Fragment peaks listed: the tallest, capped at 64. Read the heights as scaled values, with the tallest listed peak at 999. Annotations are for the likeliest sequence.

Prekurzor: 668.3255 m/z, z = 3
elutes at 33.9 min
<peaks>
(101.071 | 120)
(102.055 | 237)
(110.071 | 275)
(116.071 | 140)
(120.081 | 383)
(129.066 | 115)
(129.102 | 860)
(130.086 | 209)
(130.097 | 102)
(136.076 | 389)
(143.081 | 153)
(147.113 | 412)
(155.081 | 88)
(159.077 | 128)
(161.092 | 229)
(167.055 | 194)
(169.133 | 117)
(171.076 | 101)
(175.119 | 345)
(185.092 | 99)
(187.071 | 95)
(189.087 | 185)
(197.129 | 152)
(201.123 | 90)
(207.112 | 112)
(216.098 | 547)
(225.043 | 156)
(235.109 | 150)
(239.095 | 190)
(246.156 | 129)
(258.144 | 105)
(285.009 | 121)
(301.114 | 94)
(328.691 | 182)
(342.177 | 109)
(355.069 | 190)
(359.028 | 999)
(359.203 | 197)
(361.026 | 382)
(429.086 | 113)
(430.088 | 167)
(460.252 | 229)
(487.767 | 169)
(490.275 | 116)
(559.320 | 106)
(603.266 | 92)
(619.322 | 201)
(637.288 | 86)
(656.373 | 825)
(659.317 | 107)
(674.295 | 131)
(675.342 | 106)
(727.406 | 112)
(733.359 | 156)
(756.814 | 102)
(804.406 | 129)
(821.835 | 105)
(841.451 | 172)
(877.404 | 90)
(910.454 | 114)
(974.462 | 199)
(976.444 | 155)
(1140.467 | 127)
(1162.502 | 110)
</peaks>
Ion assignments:
y1 +R	175.119
y3 +PS	359.203
y4 +T	460.252
y5 +V	559.320
y6 +P	656.373
y6^2	328.691
y7 +A	727.406
y8 +N	841.451
b4	490.275
b5 +E	619.322
b7 +GG	733.359
b8 +A	804.406
b10 +GD	976.444
b12 +GE	1162.502
b14^2 +NA	674.295
y3-NH3	342.177
b6-NH3	659.317
internal GEN	301.114
immonium E	102.055
immonium Y	136.076
Peptide candidates:
1. RAYVEGGAGDGENAPVTPSR (prob. 0.99)
Chemical formula: C83H131N27O31
Calculated mass: 2001.9504 Da
Explained intensity: 32%
Cleavage: one end was not made by the enzyme
Residues the ladder does not order: R1-V4, G9-D10, G11-E12, P18-S19

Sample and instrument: The analysed material came from Drosophila melanogaster. Digestion was done with trypsin. Acquisition: HCD on Q Exactive.